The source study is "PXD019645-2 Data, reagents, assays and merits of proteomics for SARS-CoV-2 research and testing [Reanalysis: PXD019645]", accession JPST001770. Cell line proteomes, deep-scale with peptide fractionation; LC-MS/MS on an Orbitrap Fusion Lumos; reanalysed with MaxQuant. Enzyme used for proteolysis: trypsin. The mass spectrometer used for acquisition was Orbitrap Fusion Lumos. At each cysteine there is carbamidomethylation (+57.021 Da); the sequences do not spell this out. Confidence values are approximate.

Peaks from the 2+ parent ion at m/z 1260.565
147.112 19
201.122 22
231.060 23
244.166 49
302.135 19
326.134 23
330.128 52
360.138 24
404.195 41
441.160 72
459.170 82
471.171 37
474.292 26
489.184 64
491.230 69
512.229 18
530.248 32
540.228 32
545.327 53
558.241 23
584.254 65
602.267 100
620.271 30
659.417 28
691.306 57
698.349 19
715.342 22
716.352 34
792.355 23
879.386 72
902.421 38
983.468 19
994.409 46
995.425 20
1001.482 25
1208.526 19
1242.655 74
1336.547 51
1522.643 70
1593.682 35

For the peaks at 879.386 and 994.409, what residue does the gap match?
The gap is 115.023, which matches aspartate (D), residue mass 115.027.

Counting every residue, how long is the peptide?
It has 24 residues.

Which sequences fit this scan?
EVDDVLGGAAAWENVDSTAESCPK
Estimated confidence: 99%

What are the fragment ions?
y1 at 147.112; y2 at 244.166; y3 at 404.195; y4 at 491.230; y5 at 620.271; y6 at 691.306; y7 at 792.355; y8 at 879.386; y9 at 994.409; y12 at 1336.547; y13 at 1522.643; y14 at 1593.682; b4 at 459.170; b5 at 558.241; y5-H2O at 602.267; b3-H2O at 326.134; b4-H2O at 441.160; b5-H2O at 540.228; a2 at 201.122; a5 at 530.248; internal DD at 231.060; internal VDS at 302.135; internal VDD at 330.128